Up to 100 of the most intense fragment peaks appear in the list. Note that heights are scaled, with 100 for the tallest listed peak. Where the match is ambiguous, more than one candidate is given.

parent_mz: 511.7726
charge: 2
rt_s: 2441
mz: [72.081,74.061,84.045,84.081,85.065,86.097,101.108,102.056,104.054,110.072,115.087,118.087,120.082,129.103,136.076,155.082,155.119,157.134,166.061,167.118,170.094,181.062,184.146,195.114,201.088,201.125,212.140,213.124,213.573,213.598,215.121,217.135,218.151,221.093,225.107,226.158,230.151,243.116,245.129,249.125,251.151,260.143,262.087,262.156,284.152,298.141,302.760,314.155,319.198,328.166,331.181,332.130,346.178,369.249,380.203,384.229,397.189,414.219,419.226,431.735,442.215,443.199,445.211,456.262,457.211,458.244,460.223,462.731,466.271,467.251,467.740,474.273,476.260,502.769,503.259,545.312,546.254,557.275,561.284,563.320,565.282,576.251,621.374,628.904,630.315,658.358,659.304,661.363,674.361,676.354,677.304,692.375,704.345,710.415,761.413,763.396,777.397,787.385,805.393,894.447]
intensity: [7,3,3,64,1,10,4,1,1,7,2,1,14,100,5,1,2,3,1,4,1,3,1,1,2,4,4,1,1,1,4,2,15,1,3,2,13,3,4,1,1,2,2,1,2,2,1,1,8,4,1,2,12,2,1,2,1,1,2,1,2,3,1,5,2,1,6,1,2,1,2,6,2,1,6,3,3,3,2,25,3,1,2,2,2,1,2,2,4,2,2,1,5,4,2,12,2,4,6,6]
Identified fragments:
immonium K-NH3: 84.08
y5+: 563.32
y2+: 218.15
immonium F: 120.08
y7+: 763.40
PFT internal: 346.18
y3+: 319.20
b7+: 805.39
precursor-NH3++: 503.26
PFTK internal: 474.27
y8+: 894.45
b4+: 460.22
b6+: 704.35
b7-H2O+: 787.39
a1+: 101.11
y2-NH3+: 201.13
PFT-H2O internal: 328.17
b4-NH3+: 443.20
immonium E-H2O: 84.05
immonium T: 74.06
y5-H2O+: 545.31
b5+: 557.28
b2-NH3+: 243.12
a6+: 676.35
b4-H2O+: 442.22
a7+: 777.40
MAE internal: 332.13
y4+: 466.27
AEP internal: 298.14
b2+: 260.14
b8++: 467.25
immonium M: 104.05
precursor-H2O++: 502.77
AEPF internal: 445.21
b3+: 331.18
b3-NH3+: 314.16
immonium E: 102.06
b8-H2O++: 458.24
Possible identities: {"KMAEPFTKA": 0.99}
Modified residues: none | Chemical formula: C46H75N11O13S | Error: +3.9 ppm | Explained intensity: 49% | Backbone bonds with an ion: 8 of 8 | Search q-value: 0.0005 | Protein: Exportin-5 (XPO5, Q9HAV4) | Position in protein: 794-802 | Species: Homo sapiens | Precursor neutral mass: 1021.531 Da | Order not shown by the fragments: none

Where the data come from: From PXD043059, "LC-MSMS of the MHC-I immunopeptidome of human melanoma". Sample species: Homo sapiens. Experimental condition: extract: MHC class I immunoprecipitated peptides. Protease: none. Acquired on orbitrap.